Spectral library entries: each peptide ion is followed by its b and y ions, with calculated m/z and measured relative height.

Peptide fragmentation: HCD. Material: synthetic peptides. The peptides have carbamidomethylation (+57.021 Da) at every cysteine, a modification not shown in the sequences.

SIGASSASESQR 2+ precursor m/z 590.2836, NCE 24
175.1190 2 y1+
201.1234 37 b2+
258.1448 23 b3+
303.1775 2 y2+
329.1819 19 b4+
382.6803 1 y7++
390.2096 8 y3+
416.2140 6 b5+
426.1963 6 y8++
461.7149 1 y9++
490.2256 21 y10++
503.2460 2 b6+
519.2521 7 y4+
546.7676 4 y11++
574.2831 2 b7+
606.2842 29 y5+
661.3151 1 b8+
677.3213 23 y6+
764.3533 31 y7+
790.3577 1 b9+
851.3854 59 y8+
877.3898 1 b10+
922.4225 11 y9+
979.4439 100 y10+
1005.4484 1 b11+

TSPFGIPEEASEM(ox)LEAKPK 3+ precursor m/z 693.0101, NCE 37
147.1128 32 y1+
189.0870 23 b2+
244.1656 100 y2+
286.1397 3 b3+
372.2605 17 y3+
416.7335 4 y7++
443.2976 23 y4+
524.7708 5 y9++
572.3402 23 y5+
624.8107 5 y11++
685.4243 21 y6+
737.8583 78 y13++
794.4004 4 y14++
832.4597 14 y7+
896.4453 4 y16++
961.5023 6 y8+
1048.5343 16 y9+
1119.5714 14 y10+
1248.6140 10 y11+
1377.6566 6 y12+
1474.7094 15 y13+

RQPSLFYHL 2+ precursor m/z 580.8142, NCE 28
269.1608 41 y2+
285.1670 3 b2+
365.2057 2 b6++
432.2242 7 y3+
446.7374 2 b7++
469.2518 1 b4+
515.2668 42 b8++
579.2925 2 y4+
582.3358 8 b5+
729.4042 33 b6+
876.4614 5 y7+
892.4676 100 b7+
1029.5265 2 b8+

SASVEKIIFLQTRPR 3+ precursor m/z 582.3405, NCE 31
159.0764 25 b2+
175.1190 13 y1+
246.1084 17 b3+
272.1717 9 y2+
345.1768 3 b4+
385.7352 3 y6++
459.2694 6 y7++
515.8115 21 y8++
529.3205 4 y4+
572.3535 53 y9++
636.4009 48 y10++
700.9222 88 y11++
715.3985 17 b7+
750.4565 37 y12++
793.9725 100 y13++

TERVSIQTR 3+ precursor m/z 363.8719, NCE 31
175.1190 33 y1+
194.1030 6 b3++
231.0975 6 b2+
276.1666 41 y2+
287.1532 5 b5++
387.1987 74 b3+
404.2252 100 y3+
430.2591 29 y7++
486.2671 31 b4+
494.7803 54 y8++
517.3093 20 y4+
573.2991 68 b5+
604.3413 17 y5+
686.3832 9 b6+
703.4097 10 y6+
814.4418 1 b7+

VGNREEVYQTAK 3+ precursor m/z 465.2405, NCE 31
136.0737 8 imm Y
147.1128 9 y1+
157.0972 5 b2+
218.1499 7 y2+
305.6634 2 y5++
319.1976 8 y3+
343.1668 3 b6++
355.1976 1 y6++
447.2562 5 y4+
610.3195 18 y5+
619.3122 14 y10++
647.8229 100 y11++
685.3264 15 b6+
709.3879 4 y6+
784.3948 9 b7+
947.4581 2 b8+

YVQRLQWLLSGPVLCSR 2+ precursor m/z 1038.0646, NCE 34
175.1190 80 y1+
262.1510 22 y2+
263.1390 27 b2+
422.1816 20 y3+
535.2657 27 y4+
547.2987 39 b4+
644.3475 14 y11++
644.3641 14 b10++
731.3868 20 y6+
788.4083 66 y7+
875.4404 93 y8+
907.4927 15 b15++
956.5329 15 y16++
974.5207 39 b7+
988.5244 84 y9+
1087.6047 30 b8+
1101.6085 67 y10+
1200.6888 32 b9+
1287.6877 100 y11+
1344.7423 36 b11+
1415.7463 54 y12+
1528.8304 59 y13+
1540.8634 28 b13+